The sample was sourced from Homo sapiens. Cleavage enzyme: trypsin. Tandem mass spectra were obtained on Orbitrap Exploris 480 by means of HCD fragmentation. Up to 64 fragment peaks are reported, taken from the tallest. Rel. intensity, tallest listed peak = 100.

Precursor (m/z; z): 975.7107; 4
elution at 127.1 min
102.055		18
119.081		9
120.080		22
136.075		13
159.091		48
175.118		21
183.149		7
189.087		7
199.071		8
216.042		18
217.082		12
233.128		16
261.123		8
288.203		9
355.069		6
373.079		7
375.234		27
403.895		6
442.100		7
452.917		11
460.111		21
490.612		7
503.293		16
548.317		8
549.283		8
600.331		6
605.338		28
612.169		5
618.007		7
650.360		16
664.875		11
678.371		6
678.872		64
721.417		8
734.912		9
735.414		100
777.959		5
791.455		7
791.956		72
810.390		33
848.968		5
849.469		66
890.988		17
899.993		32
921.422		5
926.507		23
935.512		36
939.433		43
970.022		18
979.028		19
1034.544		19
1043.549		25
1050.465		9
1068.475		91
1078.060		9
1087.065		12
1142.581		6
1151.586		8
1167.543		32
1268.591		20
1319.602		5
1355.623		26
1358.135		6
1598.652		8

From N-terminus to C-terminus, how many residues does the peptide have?
Peptide length = 27 residues.

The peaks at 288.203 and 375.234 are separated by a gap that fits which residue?
Observed difference: 87.031. Matching residue: serine (S). Residue mass: 87.032.

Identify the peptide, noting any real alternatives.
{"(+304.21)-EDK(+304.21)NNFLIDTASESEY(+79.97)STVEEC(+57.02)FQSLR": "98%"}

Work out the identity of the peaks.
b7++ (735.414) | y8 (1068.475) | b8++ (791.956) | b9++ (849.469) | b6++ (678.872) | y7 (939.433) | b11++ (935.512) | y6 (810.390) | b10++ (899.993) | y9 (1167.543) | b5++ (605.338) | y3 (375.234) | y11 (1355.623) | b13++ (1043.549) | b11-H2O++ (926.507) | F immonium (120.080) | y1 (175.118) | int. SEY(+79.97) (460.111) | y10 (1268.591) | b12++ (979.028) | b13-H2O++ (1034.544) | E immonium (102.055) | b12-H2O++ (970.022) | Y(ph) immonium (216.042) | b10-H2O++ (890.988) | y5 (650.360) | y4 (503.293) | Y immonium (136.075) | int. DT (217.082) | b14++ (1087.065) | b14-H2O++ (1078.060) | y2 (288.203) | y8-H2O (1050.465) | y12 (1598.652) | b4++ (548.317) | b15++ (1151.586) | int. DT-H2O (199.071) | b2 (549.283) | int. EY(+79.97) (373.079) | int. SEY(+79.97)-H2O (442.100) | int. ST (189.087) | b15-H2O++ (1142.581) | b18-H2O++ (1358.135) | int. EY(+79.97)-H2O (355.069) | y7-H2O (921.422)

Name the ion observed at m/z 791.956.
The ion at m/z 791.956 is b8++, corresponding to the first 8 residues (EDKNNFLI), charge 2+.